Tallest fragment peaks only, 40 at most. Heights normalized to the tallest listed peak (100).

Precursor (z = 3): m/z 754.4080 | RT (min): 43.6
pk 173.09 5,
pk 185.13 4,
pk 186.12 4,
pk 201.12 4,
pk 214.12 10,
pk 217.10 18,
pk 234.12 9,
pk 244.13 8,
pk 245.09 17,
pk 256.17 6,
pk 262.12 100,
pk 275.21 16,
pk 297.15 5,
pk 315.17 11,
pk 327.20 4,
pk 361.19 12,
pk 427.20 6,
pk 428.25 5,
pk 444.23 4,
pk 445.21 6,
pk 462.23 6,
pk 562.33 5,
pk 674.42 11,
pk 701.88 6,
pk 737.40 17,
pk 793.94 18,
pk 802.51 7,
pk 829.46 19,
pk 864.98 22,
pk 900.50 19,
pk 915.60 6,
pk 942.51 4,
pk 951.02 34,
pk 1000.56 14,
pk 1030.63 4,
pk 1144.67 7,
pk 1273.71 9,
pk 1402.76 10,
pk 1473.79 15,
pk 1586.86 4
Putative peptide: FNVTAAALAEENDLKSGAAIKK (prob. 99%)
Theoretical neutral mass: 2260.2063 Da
Matched intensity: 93%
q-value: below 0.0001
Measured neutral mass: 2260.202 Da
Annotation: {"y2": 275.21, "y7": 674.42, "y8": 802.51, "y9": 915.60, "y10": 1030.63, "y11": 1144.67, "y12": 1273.71, "y13": 1402.76, "y13 2+": 701.88, "y14": 1473.79, "y14 2+": 737.40, "y15": 1586.86, "y15 2+": 793.94, "y16 2+": 829.46, "y17 2+": 864.98, "y18 2+": 900.50, "y19 2+": 951.02, "y20 2+": 1000.56, "b2": 262.12, "b3": 361.19, "b4": 462.23, "y19-NH3 2+": 942.51, "b2-NH3": 245.09, "b4-H2O": 444.23, "b4-NH3": 445.21, "a2": 234.12, "internal TA": 173.09, "internal AL": 185.13, "internal NV-CO": 186.12, "internal VT": 201.12, "internal NV": 214.12, "internal TAA": 244.13, "internal AAL": 256.17, "internal NVT-H2O": 297.15, "internal NVT": 315.17, "internal AAAL": 327.20}

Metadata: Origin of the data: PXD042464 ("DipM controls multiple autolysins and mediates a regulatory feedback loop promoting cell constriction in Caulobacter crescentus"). Species sampled: Caulobacter vibrioides. The sample: strain: NA1000 derivative; material: cells; extract: anti-FLAG co-immunoprecipitation after formaldehyde crosslinking. The sample was digested using trypsin. Fragmentation by HCD; spectra measured on Q Exactive Plus.